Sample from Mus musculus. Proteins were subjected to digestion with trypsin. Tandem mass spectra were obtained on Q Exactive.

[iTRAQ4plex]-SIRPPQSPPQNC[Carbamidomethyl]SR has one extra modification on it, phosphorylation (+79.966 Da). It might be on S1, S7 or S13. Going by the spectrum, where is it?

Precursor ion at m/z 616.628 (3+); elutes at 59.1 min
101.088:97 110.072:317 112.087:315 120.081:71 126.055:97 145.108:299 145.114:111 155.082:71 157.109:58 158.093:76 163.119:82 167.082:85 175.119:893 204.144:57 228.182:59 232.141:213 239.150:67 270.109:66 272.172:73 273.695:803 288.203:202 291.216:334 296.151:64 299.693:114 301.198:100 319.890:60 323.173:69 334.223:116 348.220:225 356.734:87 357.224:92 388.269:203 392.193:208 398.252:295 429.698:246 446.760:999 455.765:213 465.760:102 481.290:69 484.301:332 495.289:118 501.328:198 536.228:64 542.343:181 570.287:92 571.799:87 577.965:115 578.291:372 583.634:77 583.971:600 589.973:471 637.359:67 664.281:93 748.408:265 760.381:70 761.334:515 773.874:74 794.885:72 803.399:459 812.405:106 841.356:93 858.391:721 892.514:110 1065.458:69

Ion(s) b1 at 232.141, b5++ at 348.220 and b3 at 501.328: match for S7, no match for S1. Putting the modification on S7 matches y7++ at 429.698, y6 at 761.334 and y7 at 858.391; putting it on S13 does not. It is on S7, making the peptide [iTRAQ4plex]-SIRPPQS[Phospho]PPQNC[Carbamidomethyl]SR.

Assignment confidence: very strong, 99%
Peak annotations: 112.087 [immonium R-NH3]; 145.108 [tag ion]; 157.109 [y1-H2O]; 158.093 [y1-NH3]; 175.119 [y1]; 204.144 [a1]; 232.141 [b1]; 299.693 [b4++]; 323.173 [internal-PPQ]; 348.220 [b5++]; 429.698 [y7++]; 446.760 [b7-H3PO4++]; 484.301 [b3-NH3]; 495.289 [b8-H3PO4++]; 501.328 [b3]; 536.228 [y4]; 583.971 [precursor-H3PO4+++]; 664.281 [y5]; 761.334 [y6]; 841.356 [y7-NH3]; 858.391 [y7]; 892.514 [b7-H3PO4]